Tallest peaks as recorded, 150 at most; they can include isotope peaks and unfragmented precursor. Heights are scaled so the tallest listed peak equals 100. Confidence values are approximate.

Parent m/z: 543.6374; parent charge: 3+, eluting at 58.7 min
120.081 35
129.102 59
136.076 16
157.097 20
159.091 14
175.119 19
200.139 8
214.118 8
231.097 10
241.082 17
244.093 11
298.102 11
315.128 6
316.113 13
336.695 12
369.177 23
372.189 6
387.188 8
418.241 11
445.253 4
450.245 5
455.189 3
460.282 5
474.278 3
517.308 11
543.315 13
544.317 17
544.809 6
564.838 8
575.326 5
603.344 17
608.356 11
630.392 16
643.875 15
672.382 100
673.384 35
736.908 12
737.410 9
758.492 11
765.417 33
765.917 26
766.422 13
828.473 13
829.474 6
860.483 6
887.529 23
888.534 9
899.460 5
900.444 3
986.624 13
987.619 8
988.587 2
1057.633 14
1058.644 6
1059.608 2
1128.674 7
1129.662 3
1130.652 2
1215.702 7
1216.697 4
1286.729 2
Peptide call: VGGEASAAVEKLVSGVR
ID confidence: 99%
Lower-ranked matches: n/a
PTMs: none; Calculated mass: 1627.8893 Da; Intensity explained: 45%; Bond coverage: 13 of 16; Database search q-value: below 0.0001; Protein: CDKN2AIP N-terminal-like protein (Cdkn2aipnl, Q9D211); Taxon: Mus musculus
Marked peaks: 129.102: a2, 157.097: b2, 175.119: y1, 214.118: b3, 244.093: int(GGE), 315.128: int(GGEA), 418.241: y4, 517.308: y5, 564.838: y11++, 608.356: y12++, 630.392: y6, 643.875: y13++, 736.908: y15++, 737.410: y15++ isotope, 758.492: y7, 765.417: y16++, 765.917: y16++ isotope, 766.422: y16++ 2nd isotope, 887.529: y8, 888.534: y8 isotope, 1057.633: y10, 1058.644: y10 isotope, 1128.674: y11, 1215.702: y12, 1216.697: y12 isotope, 1286.729: y13

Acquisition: Species of origin: Mus musculus. The study asks how the Xist-binding protein SPEN mediates gene silencing during X-chromosome loss of activity in mouse embryos and embryonic stem cells. Proteomics after GFP-trap pull-down from nuclear extracts was used to identify protein partners of SPEN's SPOC domain. Conditions of this sample: material: nuclear extract; extract: GFP-trap immunoprecipitate. For digestion, trypsin was used. MS2 spectra: HCD, acquired on Q Exactive HF-X.